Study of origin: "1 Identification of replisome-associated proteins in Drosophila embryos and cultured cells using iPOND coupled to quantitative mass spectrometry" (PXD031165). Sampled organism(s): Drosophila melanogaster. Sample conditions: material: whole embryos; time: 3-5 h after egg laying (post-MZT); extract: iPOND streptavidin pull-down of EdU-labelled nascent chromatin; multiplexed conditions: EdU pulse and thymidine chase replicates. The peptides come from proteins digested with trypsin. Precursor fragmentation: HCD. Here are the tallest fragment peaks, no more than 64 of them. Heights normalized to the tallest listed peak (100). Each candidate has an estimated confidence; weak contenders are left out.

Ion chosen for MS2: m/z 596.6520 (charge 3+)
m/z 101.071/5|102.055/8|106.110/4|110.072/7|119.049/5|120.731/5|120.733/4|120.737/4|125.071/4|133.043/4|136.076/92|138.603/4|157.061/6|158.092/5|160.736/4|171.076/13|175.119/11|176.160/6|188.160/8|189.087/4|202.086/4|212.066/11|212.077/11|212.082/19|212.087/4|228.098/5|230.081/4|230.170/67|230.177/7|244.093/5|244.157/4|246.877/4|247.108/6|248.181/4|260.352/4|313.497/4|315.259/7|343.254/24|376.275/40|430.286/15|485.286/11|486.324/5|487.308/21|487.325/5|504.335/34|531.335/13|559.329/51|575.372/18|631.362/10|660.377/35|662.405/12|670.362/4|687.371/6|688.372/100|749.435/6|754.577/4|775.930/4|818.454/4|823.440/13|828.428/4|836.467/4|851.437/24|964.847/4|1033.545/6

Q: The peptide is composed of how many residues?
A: A total of 12 residues.

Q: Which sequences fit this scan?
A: (+229.16)-LSEEYTSSSAQK(+229.16)
Match confidence: 0.99

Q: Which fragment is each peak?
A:
| m/z | ion |
|---|---|
| 101.071 | immonium Q |
| 102.055 | immonium E |
| 136.076 | immonium Y |
| 171.076 | internal TS-H2O |
| 189.087 | internal TS |
| 230.170 | cleaved tag |
| 244.157 | y2-NH3++ |
| 315.259 | a1 |
| 343.254 | b1 |
| 376.275 | y1 |
| 430.286 | b2 |
| 486.324 | y2-H2O |
| 487.308 | y2-NH3 |
| 504.335 | y2 |
| 531.335 | a3 |
| 559.329 | b3 |
| 575.372 | y3 |
| 660.377 | a4 |
| 662.405 | y4 |
| 670.362 | b4-H2O |
| 688.372 | b4 |
| 749.435 | y5 |
| 818.454 | y6-H2O |
| 823.440 | a5 |
| 836.467 | y6 |
| 851.437 | b5 |

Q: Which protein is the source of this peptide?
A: CP60 (Map60, Q24147), residues 240 to 251.

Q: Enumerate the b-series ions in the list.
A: b1, b2, b3, b4 and b5.